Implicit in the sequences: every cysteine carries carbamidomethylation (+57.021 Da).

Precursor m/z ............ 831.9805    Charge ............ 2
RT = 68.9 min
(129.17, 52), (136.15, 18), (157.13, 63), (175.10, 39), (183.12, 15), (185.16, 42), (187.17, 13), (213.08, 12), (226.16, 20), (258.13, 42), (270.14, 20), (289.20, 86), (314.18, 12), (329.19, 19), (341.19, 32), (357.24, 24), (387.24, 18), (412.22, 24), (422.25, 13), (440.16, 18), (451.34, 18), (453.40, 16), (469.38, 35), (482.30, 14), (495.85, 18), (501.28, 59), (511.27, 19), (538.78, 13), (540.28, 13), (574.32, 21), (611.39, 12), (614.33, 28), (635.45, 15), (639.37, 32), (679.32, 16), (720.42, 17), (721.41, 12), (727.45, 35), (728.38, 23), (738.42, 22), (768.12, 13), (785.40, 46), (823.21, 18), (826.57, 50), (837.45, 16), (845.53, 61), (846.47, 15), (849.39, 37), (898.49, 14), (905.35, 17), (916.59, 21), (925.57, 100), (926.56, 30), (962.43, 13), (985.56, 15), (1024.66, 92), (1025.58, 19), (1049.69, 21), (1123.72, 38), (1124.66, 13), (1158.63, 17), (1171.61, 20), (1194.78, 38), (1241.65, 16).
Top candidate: KAGPDAVVVVLLPDGGR - secure, 99%
Calculated mass: 1661.9465 Da | Error: -0.0 ppm | Share of listed intensity explained: 53% | Cleavages seen: 11 of 16 | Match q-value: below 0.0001 | Protein match: Cystathionine beta-synthase (MSMEG_5270, A0R2X8) | Protein positions: 283-299 | Species: Mycolicibacterium smegmatis | Stretches of unproven order: A2-D5, P13-D14
Fragment ions: {"157.13": "y1-H2O+", "175.10": "y1+", "183.12": "b2-NH3+", "289.20": "y3+", "387.24": "y4-NH3+", "451.34": "b5-H2O+", "469.38": "b5+", "501.28": "y5+", "540.28": "b6+", "611.39": "a7+", "614.33": "y6+", "639.37": "b7+", "720.42": "b8-H2O+", "727.45": "y7+", "738.42": "b8+", "768.12": "y16++", "823.21": "precursor-H2O++", "826.57": "y8+", "837.45": "b9+", "925.57": "y9+", "926.56": "y9+ isotope", "1024.66": "y10+", "1025.58": "y10+ isotope", "1049.69": "b11+", "1123.72": "y11+", "1124.66": "y11+ isotope", "1194.78": "y12+"}

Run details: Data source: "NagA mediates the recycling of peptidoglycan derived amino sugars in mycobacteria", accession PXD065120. The sample under study is from Mycolicibacterium smegmatis. Sample details: material: whole cells; medium: Middlebrook 7H9; time: mid-exponential phase (OD600 0.8); genotype: nagA deletion mutant. The proteins were cleaved with trypsin. Data were collected on Orbitrap Fusion. Fragments were measured at unit resolution, so match them within 0.5 m/z.